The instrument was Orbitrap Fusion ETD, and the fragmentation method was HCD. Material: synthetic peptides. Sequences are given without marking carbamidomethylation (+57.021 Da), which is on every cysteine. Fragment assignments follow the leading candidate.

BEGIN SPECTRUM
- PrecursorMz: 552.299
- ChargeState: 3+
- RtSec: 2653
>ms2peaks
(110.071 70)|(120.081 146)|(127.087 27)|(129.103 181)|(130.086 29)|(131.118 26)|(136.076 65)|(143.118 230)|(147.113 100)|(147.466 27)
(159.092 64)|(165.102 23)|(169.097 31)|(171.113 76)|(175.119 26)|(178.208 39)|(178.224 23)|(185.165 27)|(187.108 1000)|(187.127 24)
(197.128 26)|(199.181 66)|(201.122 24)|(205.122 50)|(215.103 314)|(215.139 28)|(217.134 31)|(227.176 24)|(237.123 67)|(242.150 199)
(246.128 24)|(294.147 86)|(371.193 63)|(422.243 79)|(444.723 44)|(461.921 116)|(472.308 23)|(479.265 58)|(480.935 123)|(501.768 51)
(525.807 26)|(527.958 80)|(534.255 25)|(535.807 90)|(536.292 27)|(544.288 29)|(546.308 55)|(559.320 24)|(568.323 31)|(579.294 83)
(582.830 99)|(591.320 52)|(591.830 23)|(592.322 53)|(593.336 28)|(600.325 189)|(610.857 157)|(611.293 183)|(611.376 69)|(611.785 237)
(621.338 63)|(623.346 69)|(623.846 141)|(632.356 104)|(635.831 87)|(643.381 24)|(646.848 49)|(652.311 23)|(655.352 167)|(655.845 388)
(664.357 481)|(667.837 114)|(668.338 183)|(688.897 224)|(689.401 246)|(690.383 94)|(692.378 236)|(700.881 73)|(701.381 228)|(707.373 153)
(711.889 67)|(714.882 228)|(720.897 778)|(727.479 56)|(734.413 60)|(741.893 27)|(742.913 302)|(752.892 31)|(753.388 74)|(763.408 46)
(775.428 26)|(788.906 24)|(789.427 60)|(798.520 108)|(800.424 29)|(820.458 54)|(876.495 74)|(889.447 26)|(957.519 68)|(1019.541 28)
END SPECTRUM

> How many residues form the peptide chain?
The peptide has 14 residues.

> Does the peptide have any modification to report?
Yes, it has oxidation on M13.

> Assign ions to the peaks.
a2	187.108
y12++	720.897
y11++	664.357
y11-NH3++	655.845
b2	215.103
y12-CH4SO++ 13C	689.401
LG-CO internal	143.118
y12-CH4SO++	688.897
IQ internal	242.150
y10++	600.325
y1-H2O	129.103
y11-H2O++	655.352
y6	707.373
y12+++	480.935
y11-CH4SO++	632.356
y1	147.113
y9++	535.807
y2	294.147
y3	422.243
LG internal	171.113
imm. H	110.071
y8	957.519
y12-H2O++	711.889
IQE internal	371.193
y8++	479.265
y7	820.458
y10-H2O++	591.320
y10-CH4SO++	568.323
y1-NH3	130.086
y6-CH4SO	643.381
y10-H2O++ 13C	591.830

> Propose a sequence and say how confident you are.
DVIQELHLGLDKM[Oxidation]K
Estimated confidence: almost certain, 99%